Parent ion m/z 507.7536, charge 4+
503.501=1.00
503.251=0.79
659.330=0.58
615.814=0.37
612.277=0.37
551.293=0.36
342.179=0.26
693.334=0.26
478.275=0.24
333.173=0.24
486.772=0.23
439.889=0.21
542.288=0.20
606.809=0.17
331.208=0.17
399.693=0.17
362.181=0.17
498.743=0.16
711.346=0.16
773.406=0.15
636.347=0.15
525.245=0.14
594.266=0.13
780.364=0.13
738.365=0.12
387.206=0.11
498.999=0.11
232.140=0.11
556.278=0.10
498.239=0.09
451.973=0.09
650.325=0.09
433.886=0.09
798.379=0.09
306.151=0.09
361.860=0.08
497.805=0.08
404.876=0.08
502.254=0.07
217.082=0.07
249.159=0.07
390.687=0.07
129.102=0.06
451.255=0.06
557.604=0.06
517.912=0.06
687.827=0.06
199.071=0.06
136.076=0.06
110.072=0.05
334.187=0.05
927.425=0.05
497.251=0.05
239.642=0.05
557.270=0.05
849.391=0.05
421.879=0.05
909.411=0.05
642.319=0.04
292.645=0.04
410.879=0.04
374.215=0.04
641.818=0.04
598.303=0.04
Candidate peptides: {"(pyro)-QLHYSVSEEAKHGTFVGR": "secure"}
PTMs: cyclisation to pyroglutamate on the N-terminus
Formula: C90H134N26O28
Precursor error: -0.4 ppm
Share of listed intensity explained: 77%
Residues the ladder does not order: Q1-H3, G13-T14, G17-R18
Fragment ions: 110.072: immonium H, 136.076: immonium Y, 199.071: internal SE-H2O, 217.082: internal SE, 232.140: y2+, 239.642: y4++, 331.208: y3+, 334.187: a3+, 362.181: b3+, 387.206: y7++, 390.687: b7-H2O++, 399.693: b7++, 410.879: y11+++, 439.889: y12+++, 451.255: y8++, 478.275: y4+, 486.772: y9++, 497.251: a4+, 503.251: precursor-H2O++++, 503.501: precursor-NH3++++, 525.245: b4+, 542.288: y10-H2O++, 551.293: y10++, 556.278: y15+++, 594.266: b5-H2O+, 606.809: y11-H2O++, 612.277: b5+, 615.814: y11++, 636.347: y6+, 650.325: y12-H2O++, 659.330: y12++, 687.827: b12-H2O++, 693.334: b6-H2O+, 711.346: b6+, 773.406: y7+, 780.364: b7-H2O+, 798.379: b7+, 909.411: b8-H2O+, 927.425: b8+

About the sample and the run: In terms of species, the sample is from Homo sapiens. Frag. method: HCD.